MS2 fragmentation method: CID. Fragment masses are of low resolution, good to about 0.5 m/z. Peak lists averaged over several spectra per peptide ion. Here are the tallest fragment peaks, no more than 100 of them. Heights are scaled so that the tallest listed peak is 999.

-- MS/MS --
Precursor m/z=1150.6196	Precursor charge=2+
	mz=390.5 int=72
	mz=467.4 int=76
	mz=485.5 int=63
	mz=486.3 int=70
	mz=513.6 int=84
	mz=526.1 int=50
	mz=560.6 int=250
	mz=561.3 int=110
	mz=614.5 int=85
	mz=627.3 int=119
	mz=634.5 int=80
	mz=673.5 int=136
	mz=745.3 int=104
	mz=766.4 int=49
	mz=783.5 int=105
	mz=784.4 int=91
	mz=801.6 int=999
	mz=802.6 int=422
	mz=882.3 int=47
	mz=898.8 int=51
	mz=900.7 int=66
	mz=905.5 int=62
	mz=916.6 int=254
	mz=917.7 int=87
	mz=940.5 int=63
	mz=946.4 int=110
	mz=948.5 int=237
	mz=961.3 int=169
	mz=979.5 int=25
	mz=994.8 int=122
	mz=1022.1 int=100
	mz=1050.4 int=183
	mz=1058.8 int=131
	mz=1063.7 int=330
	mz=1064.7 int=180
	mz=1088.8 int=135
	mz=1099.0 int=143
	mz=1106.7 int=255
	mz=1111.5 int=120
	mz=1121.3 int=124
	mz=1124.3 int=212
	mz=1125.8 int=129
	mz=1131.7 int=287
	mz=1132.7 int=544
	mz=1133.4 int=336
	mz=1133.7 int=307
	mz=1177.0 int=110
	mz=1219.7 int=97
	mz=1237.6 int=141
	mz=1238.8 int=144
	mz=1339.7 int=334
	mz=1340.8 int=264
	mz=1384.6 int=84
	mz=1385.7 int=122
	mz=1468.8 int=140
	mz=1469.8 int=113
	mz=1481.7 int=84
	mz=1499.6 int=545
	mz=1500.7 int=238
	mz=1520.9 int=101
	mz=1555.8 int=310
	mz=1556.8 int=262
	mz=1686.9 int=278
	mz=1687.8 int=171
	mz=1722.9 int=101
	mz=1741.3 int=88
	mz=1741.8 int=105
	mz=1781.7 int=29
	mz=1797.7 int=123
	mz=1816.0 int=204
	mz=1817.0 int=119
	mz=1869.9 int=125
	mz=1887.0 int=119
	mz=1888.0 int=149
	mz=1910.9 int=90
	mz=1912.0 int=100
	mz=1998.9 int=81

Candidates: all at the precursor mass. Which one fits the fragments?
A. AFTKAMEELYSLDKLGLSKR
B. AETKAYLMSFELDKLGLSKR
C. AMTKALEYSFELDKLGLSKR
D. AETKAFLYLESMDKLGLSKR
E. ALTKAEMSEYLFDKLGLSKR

Choose E, ALTKAEMSEYLFDKLGLSKR. Matched ions (b and y): 12 for A, 14 for B, 13 for C, 15 for D and 25 for E.

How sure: near certain, 99%
Fragment assignments: 390.5: y3 | 560.6: y5 | 673.5: y6 | 801.6: y7 | 916.6: y8 | 1063.7: y9 | 1339.7: y11 | 1468.8: y12 | 1555.8: y13 | 1686.9: y14 | 1816.0: y15 | 1887.0: y16 | 1058.8: y18++ | 614.5: b6 | 745.3: b7 | 961.3: b9 | 1237.6: b11 | 1384.6: b12 | 1499.6: b13 | 1910.9: b17 | 486.3: y4-NH3 | 783.5: y7-H2O | 898.8: y8-H2O | 1869.9: y16-NH3 | 467.4: b5-H2O | 1219.7: b11-H2O | 1481.7: b13-H2O | 1722.9: b15-H2O | 802.6: y7 isotope | 917.7: y8 isotope | 1064.7: y9 isotope | 1340.8: y11 isotope | 1469.8: y12 isotope | 1500.7: b13 isotope | 1556.8: y13 isotope | 1687.8: y14 isotope | 1817.0: y15 isotope | 1888.0: y16 isotope | 1912.0: b17 isotope